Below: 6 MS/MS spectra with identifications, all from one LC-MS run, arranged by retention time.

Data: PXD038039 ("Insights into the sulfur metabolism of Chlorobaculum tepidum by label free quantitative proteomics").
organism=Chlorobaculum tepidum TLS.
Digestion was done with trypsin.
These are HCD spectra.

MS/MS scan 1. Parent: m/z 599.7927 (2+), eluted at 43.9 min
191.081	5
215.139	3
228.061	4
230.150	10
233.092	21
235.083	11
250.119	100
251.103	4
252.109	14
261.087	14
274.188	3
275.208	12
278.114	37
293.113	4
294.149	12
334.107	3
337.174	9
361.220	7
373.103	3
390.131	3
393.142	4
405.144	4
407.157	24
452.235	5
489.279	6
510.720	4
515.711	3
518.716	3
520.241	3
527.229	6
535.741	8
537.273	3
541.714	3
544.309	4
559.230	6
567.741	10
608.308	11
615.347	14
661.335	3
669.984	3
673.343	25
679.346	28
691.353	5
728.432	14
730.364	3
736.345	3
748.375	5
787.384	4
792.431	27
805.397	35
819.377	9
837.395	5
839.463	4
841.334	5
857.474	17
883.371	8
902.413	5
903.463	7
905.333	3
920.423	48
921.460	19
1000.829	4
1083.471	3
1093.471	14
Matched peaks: 250.12 = a2, 261.09 = b2-NH3, 275.21 = y2, 278.11 = b2, 293.11 = internal-YE, 334.11 = internal-AM(ox)D, 390.13 = b3-NH3, 405.14 = internal-AAM(ox)D, 407.16 = b3, 452.24 = y8-H2O(2+), 520.24 = b4, 537.27 = y4, 544.31 = y5-CH4SO, 608.31 = y5, 615.35 = y6-CH4SO, 661.34 = y6-H2O, 679.35 = y6, 728.43 = y7-CH4SO, 792.43 = y7, 857.47 = y8-CH4SO, 903.46 = y8-H2O
Peptide call: NYEIAAM(ox)DKK
ID confidence: 0.99
Formula: C51H83N13O18S; Calculated mass: 1197.5700 Da; Intensity explained: 48%; Observed mass: 1197.571 Da; Residues whose order the peaks leave open: N1-Y2, M7-D8

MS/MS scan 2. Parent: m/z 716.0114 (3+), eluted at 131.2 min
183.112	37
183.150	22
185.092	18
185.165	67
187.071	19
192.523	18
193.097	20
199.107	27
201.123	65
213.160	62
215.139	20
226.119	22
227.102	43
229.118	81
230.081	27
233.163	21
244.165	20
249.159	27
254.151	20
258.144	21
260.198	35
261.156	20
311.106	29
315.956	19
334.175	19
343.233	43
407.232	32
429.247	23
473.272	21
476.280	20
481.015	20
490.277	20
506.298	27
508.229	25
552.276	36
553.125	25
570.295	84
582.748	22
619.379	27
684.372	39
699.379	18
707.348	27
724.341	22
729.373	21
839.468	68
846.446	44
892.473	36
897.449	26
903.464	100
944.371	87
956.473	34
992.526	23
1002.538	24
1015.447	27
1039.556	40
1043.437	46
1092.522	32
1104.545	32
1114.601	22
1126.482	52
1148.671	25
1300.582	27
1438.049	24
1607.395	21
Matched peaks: 258.14 = internal-TVG, 260.20 = y2, 334.18 = internal-GYI, 343.23 = y3-CH4SO, 407.23 = y3, 506.30 = y4-CH4SO, 570.30 = y4, 619.38 = y5-CH4SO, 839.47 = y7-CH4SO, 846.45 = y6, 903.46 = y7, 944.37 = b8, 1002.54 = y8, 1015.45 = a9, 1043.44 = b9, 1126.48 = b10-H2O, 1300.58 = b12
Peptide call: TGEQFHDEVTVGYIYM(ox)LK
ID confidence: 0.90
Formula: C97H144N22O31S; Calculated mass: 2145.0089 Da; Intensity explained: 36%; Observed mass: 2145.012 Da; Residues whose order the peaks leave open: T1-E8, Y13-I14, L17-K18

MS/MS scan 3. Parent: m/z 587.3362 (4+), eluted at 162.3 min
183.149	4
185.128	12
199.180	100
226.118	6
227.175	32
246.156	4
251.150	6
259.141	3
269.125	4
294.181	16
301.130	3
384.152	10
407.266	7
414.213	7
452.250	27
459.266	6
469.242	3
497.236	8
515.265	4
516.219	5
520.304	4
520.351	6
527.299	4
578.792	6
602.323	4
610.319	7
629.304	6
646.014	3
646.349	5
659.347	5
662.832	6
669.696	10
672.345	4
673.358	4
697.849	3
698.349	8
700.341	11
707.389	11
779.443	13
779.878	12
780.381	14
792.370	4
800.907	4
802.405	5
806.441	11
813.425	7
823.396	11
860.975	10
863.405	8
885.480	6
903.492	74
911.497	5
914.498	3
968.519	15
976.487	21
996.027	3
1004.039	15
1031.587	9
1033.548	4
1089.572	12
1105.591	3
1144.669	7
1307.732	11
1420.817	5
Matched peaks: 185.13 = internal-LA, 199.18 = a2, 227.18 = b2, 251.15 = internal-HL, 269.13 = internal-PGN, 294.18 = y2, 301.13 = internal-YH, 384.15 = internal-PGND, 407.27 = y3, 414.21 = internal-YHL, 452.25 = y8(2+), 497.24 = internal-PGNDI, 515.27 = internal-TYHL, 516.22 = internal-NTYH, 520.30 = b9(2+), 520.35 = y4, 527.30 = internal-HLYL, 610.32 = internal-PGNDIL, 646.01 = y16(3+), 646.35 = y16(3+)+i, 669.70 = y17(3+), 707.39 = y18(3+), 779.44 = y13(2+), 806.44 = y7, 860.98 = y14(2+), 885.48 = y8-H2O, 903.49 = y8, 911.50 = y15(2+), 968.52 = y16(2+), 1004.04 = y17(2+), 1031.59 = y9, 1144.67 = y10, 1307.73 = y11, 1420.82 = y12
Peptide call: IILANTYHLYLKPGNDILFK
ID confidence: 0.99
Formula: C113H176N26O28; Calculated mass: 2345.3147 Da; Intensity explained: 70%; Observed mass: 2345.316 Da; Residues whose order the peaks leave open: G14-D16, F19-K20

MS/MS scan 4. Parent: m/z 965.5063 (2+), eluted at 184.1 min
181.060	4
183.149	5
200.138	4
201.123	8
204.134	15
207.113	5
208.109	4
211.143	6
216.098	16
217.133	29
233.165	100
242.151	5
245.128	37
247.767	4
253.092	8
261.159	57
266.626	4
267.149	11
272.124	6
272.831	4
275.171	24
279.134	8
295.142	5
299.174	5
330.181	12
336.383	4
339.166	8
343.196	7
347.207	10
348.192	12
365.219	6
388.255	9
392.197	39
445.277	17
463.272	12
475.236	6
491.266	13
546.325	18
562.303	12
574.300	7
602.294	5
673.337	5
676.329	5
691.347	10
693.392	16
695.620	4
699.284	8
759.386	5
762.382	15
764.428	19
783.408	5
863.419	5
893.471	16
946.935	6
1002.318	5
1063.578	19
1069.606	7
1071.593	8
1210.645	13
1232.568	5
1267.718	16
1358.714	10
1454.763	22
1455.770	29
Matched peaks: 201.12 = internal-LS, 204.13 = y2, 216.10 = internal-SQ, 217.13 = internal-PF-CO, 233.17 = a2, 242.15 = internal-GLA, 245.13 = internal-PF, 261.16 = b2, 267.15 = internal-FF-CO, 272.12 = internal-AEA, 275.17 = y3, 295.14 = internal-FF, 330.18 = b3-H2O, 343.20 = internal-TGLA, 348.19 = b3, 388.26 = y4, 392.20 = internal-PFF, 445.28 = y5, 491.27 = internal-PFFV, 546.33 = y6, 562.30 = internal-PFFVA, 691.35 = internal-PFFVAE, 693.39 = y7, 764.43 = y8, 783.41 = y15-NH3(2+), 893.47 = y9, 1063.58 = y11, 1210.65 = y12, 1454.76 = y14, 1455.77 = y14+i
Peptide call: FLSQPFFVAEAFTGLAGK
ID confidence: 0.99
Formula: C94H136N20O24; Calculated mass: 1929.0036 Da; Intensity explained: 73%; Observed mass: 1928.998 Da; Residues whose order the peaks leave open: F1-L2, P5-F6, V8-A9, G17-K18

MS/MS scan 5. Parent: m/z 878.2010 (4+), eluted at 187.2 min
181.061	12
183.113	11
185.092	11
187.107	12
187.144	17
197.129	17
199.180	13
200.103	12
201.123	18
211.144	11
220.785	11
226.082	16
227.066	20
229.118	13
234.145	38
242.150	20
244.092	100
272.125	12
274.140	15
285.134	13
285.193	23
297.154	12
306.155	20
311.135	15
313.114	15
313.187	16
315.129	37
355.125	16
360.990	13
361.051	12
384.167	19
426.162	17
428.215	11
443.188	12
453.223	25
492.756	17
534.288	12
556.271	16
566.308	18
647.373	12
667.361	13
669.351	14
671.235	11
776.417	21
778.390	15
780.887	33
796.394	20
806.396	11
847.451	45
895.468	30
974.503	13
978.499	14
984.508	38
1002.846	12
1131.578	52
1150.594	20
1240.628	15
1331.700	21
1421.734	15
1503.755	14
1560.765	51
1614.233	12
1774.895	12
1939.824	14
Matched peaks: 183.11 = internal-VT-H2O, 187.11 = y4-NH3(2+), 200.10 = internal-QA, 201.12 = internal-VT, 211.14 = internal-IP, 226.08 = b2-H2O, 227.07 = b2-NH3, 229.12 = internal-EV, 234.15 = y2, 242.15 = internal-GAL, 244.09 = b2, 274.14 = internal-TAT, 285.13 = internal-HF, 306.16 = internal-PAH, 313.19 = internal-AGAL, 315.13 = b3, 355.13 = b4-NH3, 426.16 = b5-NH3, 443.19 = b5, 453.22 = internal-PAHF, 492.76 = y10(2+), 534.29 = y6, 556.27 = b6, 566.31 = internal-PAHFI, 647.37 = y7, 669.35 = b7, 776.42 = y8, 780.89 = y16(2+), 847.45 = y9, 974.50 = b10, 984.51 = y10, 1131.58 = y11, 1331.70 = y13, 1503.76 = y15, 1560.77 = y16, 1774.90 = y18
Peptide call: DQAGALIPAHFITEVTATIGGDTVFHAELGSGVSK
ID confidence: 0.99
Formula: C156H245N41O51; Calculated mass: 3508.7838 Da; Intensity explained: 67%; Observed mass: 3508.775 Da; Residues whose order the peaks leave open: D1-Q2, G4-A5, P8-H10, F11-A17, T18-I19, G21-D22, T23-V24, G30-V33, S34-K35

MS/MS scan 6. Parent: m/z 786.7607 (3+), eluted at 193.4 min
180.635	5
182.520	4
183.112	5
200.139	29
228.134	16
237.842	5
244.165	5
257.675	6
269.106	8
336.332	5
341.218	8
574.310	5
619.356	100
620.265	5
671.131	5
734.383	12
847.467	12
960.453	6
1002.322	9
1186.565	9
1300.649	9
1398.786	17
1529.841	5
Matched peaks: 200.14 = a2, 228.13 = b2, 269.11 = internal-HM, 341.22 = b3, 619.36 = y5, 734.38 = y6, 847.47 = y7, 1186.57 = b10, 1398.79 = y12, 1529.84 = y13
Peptide call: NLIGFFHMPELVLIDPAYLR
ID confidence: 0.90
Formula: C113H172N26O27S; Calculated mass: 2357.2606 Da; Intensity explained: 74%; Observed mass: 2357.260 Da; Residues whose order the peaks leave open: N1-L2, G4-H7, P9-E10, L11-L13, P16-R20